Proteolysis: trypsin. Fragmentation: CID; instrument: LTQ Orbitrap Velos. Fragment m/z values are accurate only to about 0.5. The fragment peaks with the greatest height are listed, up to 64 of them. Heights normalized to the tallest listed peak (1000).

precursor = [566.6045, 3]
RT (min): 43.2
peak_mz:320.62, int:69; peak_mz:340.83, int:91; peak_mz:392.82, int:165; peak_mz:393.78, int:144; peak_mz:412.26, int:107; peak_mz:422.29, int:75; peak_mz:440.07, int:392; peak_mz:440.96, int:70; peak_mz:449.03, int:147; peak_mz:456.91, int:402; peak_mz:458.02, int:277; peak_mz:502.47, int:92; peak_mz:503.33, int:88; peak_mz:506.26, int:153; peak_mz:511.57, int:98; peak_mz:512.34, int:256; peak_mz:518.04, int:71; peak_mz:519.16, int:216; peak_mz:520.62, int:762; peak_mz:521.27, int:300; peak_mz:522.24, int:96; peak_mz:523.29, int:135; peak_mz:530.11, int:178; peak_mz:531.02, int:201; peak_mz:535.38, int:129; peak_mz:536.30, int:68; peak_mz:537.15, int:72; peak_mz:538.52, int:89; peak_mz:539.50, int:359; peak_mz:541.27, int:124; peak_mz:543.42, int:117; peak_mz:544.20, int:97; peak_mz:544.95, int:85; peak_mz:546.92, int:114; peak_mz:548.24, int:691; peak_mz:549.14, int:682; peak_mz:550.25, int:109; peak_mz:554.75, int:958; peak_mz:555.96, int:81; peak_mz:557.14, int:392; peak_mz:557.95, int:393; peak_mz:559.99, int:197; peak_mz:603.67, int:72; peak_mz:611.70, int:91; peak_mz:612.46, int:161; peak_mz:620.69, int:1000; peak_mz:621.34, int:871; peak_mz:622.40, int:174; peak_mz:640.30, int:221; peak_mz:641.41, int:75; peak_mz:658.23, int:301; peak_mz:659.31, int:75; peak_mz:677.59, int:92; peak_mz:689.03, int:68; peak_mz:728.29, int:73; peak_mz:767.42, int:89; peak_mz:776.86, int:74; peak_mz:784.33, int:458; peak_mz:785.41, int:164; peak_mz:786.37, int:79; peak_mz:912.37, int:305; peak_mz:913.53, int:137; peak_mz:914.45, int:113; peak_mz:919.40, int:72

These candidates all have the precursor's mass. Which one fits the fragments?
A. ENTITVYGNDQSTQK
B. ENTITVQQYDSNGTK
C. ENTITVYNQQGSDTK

Option B, ENTITVQQYDSNGTK. Match counts for b and y ions: 6 for A, 14 for B and 6 for C.

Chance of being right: 99%
Explained peaks: 392.82 y7²⁺ | 456.91 y8²⁺ | 506.26 y5 | 520.62 y9²⁺ | 539.50 b9²⁺ | 541.27 b5-H2O | 620.69 y11²⁺ | 621.34 y6 | 622.40 y6+i | 640.30 b11²⁺ or b6-H2O | 658.23 b6 | 659.31 b6+i | 677.59 y12²⁺ | 784.33 y7 | 785.41 y7+i | 912.37 y8 | 913.53 y8+i